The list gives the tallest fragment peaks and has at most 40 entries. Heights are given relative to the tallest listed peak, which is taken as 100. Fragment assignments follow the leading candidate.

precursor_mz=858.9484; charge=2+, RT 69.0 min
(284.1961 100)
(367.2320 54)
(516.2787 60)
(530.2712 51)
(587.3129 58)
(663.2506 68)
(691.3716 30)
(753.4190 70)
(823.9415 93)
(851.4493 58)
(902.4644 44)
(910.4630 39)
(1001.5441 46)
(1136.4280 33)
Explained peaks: y7 902.4644; y8 +V 1001.5441; b3 +AIV 284.1961; b5 +TM 516.2787; b6 +A 587.3129; b4-H2O 367.2320
Peptide call: AIVTMAEVVEHLYNK
Confidence: fairly high, 85%
Other candidates: none
Monoisotopic mass: 1715.8916 Da | Error: -5.5 ppm | Matched intensity: 45% | Cleavages seen: 5 of 14 | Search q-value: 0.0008 | Neutral mass: 1715.882 Da | Peptide ends: one end was not made by the enzyme | Order taken from the database: A1-V3, T4-M5, V9-K15

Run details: The protease here was trypsin.